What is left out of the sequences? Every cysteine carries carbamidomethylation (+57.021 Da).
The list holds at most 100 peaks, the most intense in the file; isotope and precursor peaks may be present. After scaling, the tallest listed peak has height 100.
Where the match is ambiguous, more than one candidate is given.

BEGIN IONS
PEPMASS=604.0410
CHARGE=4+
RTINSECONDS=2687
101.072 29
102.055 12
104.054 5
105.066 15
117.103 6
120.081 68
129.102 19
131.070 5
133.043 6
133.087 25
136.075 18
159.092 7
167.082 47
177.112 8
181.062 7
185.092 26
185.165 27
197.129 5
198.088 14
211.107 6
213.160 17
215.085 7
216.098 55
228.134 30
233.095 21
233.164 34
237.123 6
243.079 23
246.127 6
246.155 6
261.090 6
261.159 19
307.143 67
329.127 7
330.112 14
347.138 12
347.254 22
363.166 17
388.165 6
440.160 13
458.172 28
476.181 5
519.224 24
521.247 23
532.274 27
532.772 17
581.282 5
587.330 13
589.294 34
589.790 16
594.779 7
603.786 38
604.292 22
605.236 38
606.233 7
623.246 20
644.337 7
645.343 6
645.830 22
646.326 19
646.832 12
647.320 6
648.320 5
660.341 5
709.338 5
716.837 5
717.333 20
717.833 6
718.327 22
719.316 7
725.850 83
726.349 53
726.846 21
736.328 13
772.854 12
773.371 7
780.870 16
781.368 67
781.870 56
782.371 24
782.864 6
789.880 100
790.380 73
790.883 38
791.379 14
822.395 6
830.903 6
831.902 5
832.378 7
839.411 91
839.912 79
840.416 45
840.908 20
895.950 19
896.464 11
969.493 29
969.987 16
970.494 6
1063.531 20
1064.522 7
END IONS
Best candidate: EMSQFIVQCLNPYRKPDCK
How sure: very strong
Other contenders: none
Modified residues: only the fixed ones
Calculated mass: 2412.1388 Da
Error: -1.6 ppm
Explained intensity: 77%
Bonds covered: 12 of 18
Protein's organism: Homo sapiens
Order taken from the database: E1-M2, S3-Q4, P12-R14, P16-D17, C18-K19
Matched peaks:
307.14	y2
519.22	y4
647.32	y5
1063.53	y8
532.27	y8²⁺
589.29	y9²⁺
645.83	y10²⁺
725.85	y11²⁺
789.88	y12²⁺
839.41	y13²⁺
895.95	y14²⁺
969.49	y15²⁺
261.09	b2
476.18	b4
623.25	b5
736.33	b6
129.10	y1-H2O
716.84	y11-H2O²⁺
717.33	y11-NH3²⁺
780.87	y12-H2O²⁺
781.37	y12-NH3²⁺
830.90	y13-NH3²⁺
243.08	b2-H2O
330.11	b3-H2O
458.17	b4-H2O
718.33	b6-H2O
719.32	b6-NH3
102.06	a1
233.10	a2
185.17	int(IV-CO)
198.09	int(SQ-H2O)
213.16	int(IV)
216.10	int(SQ)
228.13	int(VQ)
233.16	int(FI-CO)
261.16	int(FI)
329.13	int(MSQ-H2O)
347.14	int(MSQ)
363.17	int(SQF)
388.17	int(VQC)
101.07	Imm-Q
104.05	Imm-M
120.08	Imm-F
133.04	Imm-C(cam)
136.08	Imm-Y
532.77	y8²⁺ M+1
646.33	y10²⁺ M+1
646.83	y10²⁺ M+2
717.83	y11-NH3²⁺ M+1
726.35	y11²⁺ M+1
726.85	y11²⁺ M+2
781.87	y12-NH3²⁺ M+1
782.37	y12-NH3²⁺ M+2
790.38	y12²⁺ M+1
790.88	y12²⁺ M+2
791.38	y12²⁺ M+3
839.91	y13²⁺ M+1
840.42	y13²⁺ M+2
969.99	y15²⁺ M+1
970.49	y15²⁺ M+2

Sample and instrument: Sample: Homo sapiens. Sample conditions: strain: HEK293T; medium: DMEM with 10% fetal calf serum and 2 mM glutamine; method: Q Exactive, HCD, label-free. For digestion, trypsin was used. Precursor fragmentation: HCD.